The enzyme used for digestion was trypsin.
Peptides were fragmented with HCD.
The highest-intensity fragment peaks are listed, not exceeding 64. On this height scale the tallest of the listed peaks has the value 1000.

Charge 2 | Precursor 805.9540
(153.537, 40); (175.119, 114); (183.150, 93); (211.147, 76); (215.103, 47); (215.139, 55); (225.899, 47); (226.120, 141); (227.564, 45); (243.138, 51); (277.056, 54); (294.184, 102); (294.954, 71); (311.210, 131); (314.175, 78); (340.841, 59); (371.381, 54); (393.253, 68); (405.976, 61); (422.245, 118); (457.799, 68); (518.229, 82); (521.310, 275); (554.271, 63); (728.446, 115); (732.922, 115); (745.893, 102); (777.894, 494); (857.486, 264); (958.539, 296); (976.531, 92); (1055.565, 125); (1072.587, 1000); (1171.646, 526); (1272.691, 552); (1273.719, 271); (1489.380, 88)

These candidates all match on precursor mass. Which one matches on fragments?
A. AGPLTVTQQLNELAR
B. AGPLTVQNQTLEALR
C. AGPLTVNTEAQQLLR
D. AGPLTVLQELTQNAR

C, peptide AGPLTVNTEAQQLLR. A count of matched b and y ions gives 6 for A, 5 for B, 8 for C and 5 for D.

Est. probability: 0.99
Fragment assignments:
- y1, 175.119
- int(PL-28), 183.150
- int(PL), 211.147
- int(LT), 215.139
- b3, 226.120
- b5-18, 422.245
- b6-18, 521.310
- y6, 728.446
- y13-18^2, 732.922
- y7, 857.486
- y8, 958.539
- y9-17, 1055.565
- y9, 1072.587
- y10, 1171.646
- y11, 1272.691